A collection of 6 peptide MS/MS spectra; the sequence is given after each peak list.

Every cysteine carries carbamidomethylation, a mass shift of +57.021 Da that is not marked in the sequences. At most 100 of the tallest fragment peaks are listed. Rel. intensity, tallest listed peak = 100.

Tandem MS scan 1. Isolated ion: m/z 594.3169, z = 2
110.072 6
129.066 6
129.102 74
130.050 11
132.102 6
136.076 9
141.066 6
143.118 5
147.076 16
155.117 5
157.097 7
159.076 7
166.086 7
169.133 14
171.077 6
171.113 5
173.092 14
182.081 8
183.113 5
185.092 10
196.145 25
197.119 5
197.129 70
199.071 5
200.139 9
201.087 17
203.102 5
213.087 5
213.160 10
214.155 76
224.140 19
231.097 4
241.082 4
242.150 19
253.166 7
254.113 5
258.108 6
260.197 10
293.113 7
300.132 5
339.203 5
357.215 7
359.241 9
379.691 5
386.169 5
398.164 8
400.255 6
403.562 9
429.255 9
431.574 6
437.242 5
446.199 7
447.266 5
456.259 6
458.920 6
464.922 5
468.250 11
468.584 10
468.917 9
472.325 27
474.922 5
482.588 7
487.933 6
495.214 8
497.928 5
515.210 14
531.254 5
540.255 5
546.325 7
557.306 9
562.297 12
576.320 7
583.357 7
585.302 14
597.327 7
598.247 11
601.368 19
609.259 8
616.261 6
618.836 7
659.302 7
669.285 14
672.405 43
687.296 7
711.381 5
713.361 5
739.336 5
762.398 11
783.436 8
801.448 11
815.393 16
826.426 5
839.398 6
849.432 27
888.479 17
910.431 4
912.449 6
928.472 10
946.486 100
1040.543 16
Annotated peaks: y1 = 132.102; y2 = 260.197; y7 = 762.398; y8 = 849.432; y9 = 946.486; b2 = 242.150; b3 = 339.203; y9-H2O = 928.472; b2-H2O = 224.140; b9-H2O = 910.431; a2 = 214.155; internal PSSN = 386.169; internal PSSNE = 515.210; internal PSSNET = 616.261
Top candidate: QLPSSNETAKL
How sure: 0.99

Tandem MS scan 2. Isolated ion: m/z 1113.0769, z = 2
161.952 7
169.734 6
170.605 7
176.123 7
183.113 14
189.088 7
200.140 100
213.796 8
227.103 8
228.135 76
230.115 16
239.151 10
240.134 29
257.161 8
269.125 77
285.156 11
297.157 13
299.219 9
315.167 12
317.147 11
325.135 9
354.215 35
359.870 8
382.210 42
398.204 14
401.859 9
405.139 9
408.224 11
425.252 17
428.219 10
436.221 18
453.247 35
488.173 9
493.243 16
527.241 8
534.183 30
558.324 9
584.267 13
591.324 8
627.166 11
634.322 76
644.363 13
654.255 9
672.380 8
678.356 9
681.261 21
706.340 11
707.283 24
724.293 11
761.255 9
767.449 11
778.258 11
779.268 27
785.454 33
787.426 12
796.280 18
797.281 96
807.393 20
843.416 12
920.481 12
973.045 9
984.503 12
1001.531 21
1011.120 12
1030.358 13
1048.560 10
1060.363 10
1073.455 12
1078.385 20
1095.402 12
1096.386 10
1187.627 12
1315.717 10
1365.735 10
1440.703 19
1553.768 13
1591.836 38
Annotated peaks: y6 = 634.322; y13 = 1440.703; b2 = 228.135; b3 = 315.167; b7 = 785.454; b9 = 1001.531; b11 = 1187.627; b12 = 1315.717; b14 = 1591.836; b3-H2O = 297.157; b4-H2O = 398.204; b7-H2O = 767.449; b9-NH3 = 984.503; a2 = 200.140; internal PGN = 269.125; internal GNL = 285.156; internal STQ = 317.147; internal PGNL = 382.210; internal PGNLA = 453.247
Top candidate: NISTQKITDSVKFEPGNLAY
How sure: 0.90

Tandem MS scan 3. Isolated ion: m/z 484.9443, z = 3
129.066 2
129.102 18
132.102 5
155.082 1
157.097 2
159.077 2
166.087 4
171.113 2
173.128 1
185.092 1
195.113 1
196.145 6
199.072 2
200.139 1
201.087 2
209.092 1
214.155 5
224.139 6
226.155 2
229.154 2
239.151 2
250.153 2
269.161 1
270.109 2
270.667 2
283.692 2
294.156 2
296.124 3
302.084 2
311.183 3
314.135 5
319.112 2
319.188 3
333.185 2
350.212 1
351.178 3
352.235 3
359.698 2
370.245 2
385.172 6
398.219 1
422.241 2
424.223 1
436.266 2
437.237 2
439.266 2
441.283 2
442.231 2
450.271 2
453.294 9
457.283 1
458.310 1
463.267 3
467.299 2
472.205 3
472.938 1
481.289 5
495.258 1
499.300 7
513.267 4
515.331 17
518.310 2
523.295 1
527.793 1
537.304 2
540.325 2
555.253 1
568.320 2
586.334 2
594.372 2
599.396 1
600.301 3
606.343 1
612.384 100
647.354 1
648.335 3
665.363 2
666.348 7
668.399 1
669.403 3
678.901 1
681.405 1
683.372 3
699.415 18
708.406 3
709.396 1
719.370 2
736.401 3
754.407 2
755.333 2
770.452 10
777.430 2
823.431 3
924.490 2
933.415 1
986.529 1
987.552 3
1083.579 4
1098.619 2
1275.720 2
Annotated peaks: y1 = 132.102; y4 = 458.310; y5 = 515.331; y6 = 612.384; y7 = 699.415; y7++ = 350.212; y8 = 770.452; y10 = 986.529; y11 = 1083.579; y12++ = 606.343; b3 = 370.245; b4 = 467.299; b6 = 683.372; b7 = 754.407; y4-NH3 = 441.283; y7-H2O = 681.405; b2-H2O = 224.139; b3-H2O = 352.235; b4-NH3 = 450.271; b5-NH3 = 537.304; b6-H2O = 665.363; b6-NH3 = 666.348; b6-H2O++ = 333.185; b7-H2O = 736.401; b8-H2O = 823.431; a2 = 214.155; internal PG = 155.082; internal PS-CO = 157.097; internal AS = 159.077; internal GI = 171.113; internal PS = 185.092; internal EA = 201.087; internal KP = 226.155; internal PSE-H2O = 296.124; internal PGR = 311.183; internal PSE = 314.135; internal PSEA = 385.172; internal KPSE = 442.231; internal PSEAS = 472.205; internal PGRGI = 481.289
Top candidate: QIKPSEASPGRGIL
How sure: 0.99

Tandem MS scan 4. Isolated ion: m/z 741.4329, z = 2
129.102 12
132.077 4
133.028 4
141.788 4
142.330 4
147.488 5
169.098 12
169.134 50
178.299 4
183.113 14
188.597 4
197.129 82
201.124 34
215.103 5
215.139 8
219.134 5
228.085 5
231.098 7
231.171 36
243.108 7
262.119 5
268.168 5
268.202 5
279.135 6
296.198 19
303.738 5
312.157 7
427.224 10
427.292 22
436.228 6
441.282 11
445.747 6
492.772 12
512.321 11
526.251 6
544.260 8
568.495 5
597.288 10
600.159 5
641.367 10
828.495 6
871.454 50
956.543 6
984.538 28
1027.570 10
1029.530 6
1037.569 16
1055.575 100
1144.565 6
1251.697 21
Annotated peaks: y2 = 231.171; y4 = 427.292; b4 = 441.282; b5 = 512.321; b6 = 641.367; b8 = 871.454; b8++ = 436.228; b9 = 984.538; b9++ = 492.772; b10 = 1055.575; b12 = 1251.697; b8-H2O++ = 427.224; b10-H2O = 1037.569; a9 = 956.543; internal AP = 169.098; internal PV-CO = 169.134; internal PV = 197.129; internal ET = 231.098; internal APV = 268.168; internal PVV = 296.198
Top candidate: KQLAAETELAPVVL
How sure: 0.99

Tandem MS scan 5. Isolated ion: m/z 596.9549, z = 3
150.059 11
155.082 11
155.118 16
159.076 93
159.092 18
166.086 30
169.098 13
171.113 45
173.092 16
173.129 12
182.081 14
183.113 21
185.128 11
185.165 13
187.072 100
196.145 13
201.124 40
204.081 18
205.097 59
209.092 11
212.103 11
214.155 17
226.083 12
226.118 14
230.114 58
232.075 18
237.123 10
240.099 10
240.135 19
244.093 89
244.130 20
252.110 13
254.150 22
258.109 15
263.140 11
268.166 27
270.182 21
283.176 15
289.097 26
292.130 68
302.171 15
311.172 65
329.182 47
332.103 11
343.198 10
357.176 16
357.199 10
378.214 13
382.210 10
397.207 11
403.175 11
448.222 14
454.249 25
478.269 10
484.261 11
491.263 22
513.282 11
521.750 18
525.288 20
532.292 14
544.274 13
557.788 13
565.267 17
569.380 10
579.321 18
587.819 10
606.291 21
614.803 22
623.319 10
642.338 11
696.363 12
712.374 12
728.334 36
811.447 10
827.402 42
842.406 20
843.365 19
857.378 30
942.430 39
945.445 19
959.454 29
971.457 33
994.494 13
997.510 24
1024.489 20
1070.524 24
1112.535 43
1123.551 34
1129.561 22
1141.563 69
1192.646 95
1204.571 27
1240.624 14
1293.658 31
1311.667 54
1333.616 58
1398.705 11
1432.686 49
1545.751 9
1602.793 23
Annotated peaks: y1 = 205.097; y2 = 292.130; y4 = 491.263; y5 = 606.291; y10 = 1204.571; y11 = 1333.616; y12 = 1432.686; y13 = 1545.751; y14 = 1602.793; b2 = 187.072; b3 = 244.093; b4 = 357.176; b9 = 997.510; b3-H2O = 226.083; a2 = 159.076; a4 = 329.182; internal GLV = 270.182; internal QRQA = 484.261; internal VEQR = 513.282; W immonium = 159.092
Top candidate: GEGLVEQRQADDKASW
How sure: 0.99

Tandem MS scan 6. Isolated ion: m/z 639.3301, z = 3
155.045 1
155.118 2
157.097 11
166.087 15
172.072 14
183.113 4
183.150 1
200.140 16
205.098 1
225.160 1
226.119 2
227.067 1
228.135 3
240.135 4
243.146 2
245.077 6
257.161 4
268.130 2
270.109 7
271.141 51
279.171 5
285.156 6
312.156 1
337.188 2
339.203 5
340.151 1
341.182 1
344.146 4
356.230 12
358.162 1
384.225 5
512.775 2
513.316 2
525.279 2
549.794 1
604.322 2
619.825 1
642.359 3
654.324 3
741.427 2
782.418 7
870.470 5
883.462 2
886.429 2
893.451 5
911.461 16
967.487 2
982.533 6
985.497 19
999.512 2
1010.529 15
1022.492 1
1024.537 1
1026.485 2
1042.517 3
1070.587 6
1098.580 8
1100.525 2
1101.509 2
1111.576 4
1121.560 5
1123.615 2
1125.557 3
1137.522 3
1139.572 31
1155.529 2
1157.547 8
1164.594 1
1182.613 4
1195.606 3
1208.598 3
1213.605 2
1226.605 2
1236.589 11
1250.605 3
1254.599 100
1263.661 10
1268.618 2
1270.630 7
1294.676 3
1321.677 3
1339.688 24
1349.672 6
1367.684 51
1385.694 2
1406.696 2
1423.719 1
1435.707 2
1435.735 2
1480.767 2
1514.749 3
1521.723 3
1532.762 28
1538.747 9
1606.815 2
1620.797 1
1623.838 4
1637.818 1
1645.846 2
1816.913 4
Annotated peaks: y1 = 166.087; y2 = 279.171; y9 = 1164.594; y10 = 1263.661; y12 = 1435.707; y13 = 1532.762; y14 = 1645.846; y16 = 1816.913; b2 = 157.097; b3 = 271.141; b4 = 384.225; b12 = 1294.676; b15 = 1637.818; y13-H2O = 1514.749; b15-NH3 = 1620.797; a3 = 243.146; a4 = 356.230; internal PGD = 270.109; internal GNL = 285.156; internal EVE-H2O = 340.151; internal VED = 344.146; internal EVE = 358.162; internal VREK = 513.316; internal PGDVR = 525.279; internal PGDVRE = 654.324
Top candidate: VGNLPGDVREKEVEDIF
How sure: 0.99

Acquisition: Biological source: Caenorhabditis elegans. Meiotic nuclei isolated from young adults; anti-HA immunoprecipitation of SYP-4::HA, SDS-PAGE, in-gel trypsin or chymotrypsin digestion; nanoLC C18 (HSS T3) coupled to Orbitrap Fusion Lumos, positive mode, data-dependent MS/MS; Mascot search with phospho (STY). The digest was prepared with chymotrypsin.